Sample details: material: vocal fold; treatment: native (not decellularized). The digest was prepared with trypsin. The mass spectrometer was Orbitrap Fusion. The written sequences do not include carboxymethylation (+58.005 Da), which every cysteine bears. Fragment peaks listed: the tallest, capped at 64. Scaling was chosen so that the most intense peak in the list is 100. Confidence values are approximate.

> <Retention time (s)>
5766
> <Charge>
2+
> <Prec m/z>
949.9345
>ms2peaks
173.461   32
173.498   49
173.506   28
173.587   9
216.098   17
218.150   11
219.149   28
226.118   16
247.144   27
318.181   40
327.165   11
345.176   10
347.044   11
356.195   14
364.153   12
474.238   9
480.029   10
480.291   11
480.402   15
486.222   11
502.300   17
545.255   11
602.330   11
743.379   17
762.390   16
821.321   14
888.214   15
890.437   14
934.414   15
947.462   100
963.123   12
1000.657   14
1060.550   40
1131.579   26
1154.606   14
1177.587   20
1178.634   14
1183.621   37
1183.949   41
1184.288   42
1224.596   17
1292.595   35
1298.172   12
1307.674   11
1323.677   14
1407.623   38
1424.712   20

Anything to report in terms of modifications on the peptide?
No, none.

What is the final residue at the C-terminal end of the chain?
That is lysine (K).

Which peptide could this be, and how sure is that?
GSVTFDCALGQEMANVAK [confident, 99%]

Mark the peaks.
218.150 [y2]; 226.118 [b3-H2O]; 327.165 [b4-H2O]; 345.176 [b4]; 356.195 [int(ANVA)]; 364.153 [int(TFD)]; 474.238 [y9++]; 502.300 [y5]; 762.390 [y7]; 821.321 [b8-H2O]; 890.437 [y8]; 934.414 [b9-H2O]; 947.462 [y9]; 1060.550 [y10]; 1131.579 [y11]; 1292.595 [y12]; 1407.623 [y13]

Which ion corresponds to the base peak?
Peak at m/z 947.462, assigned y9: the last 9 residues (GQEMANVAK), charge 1+.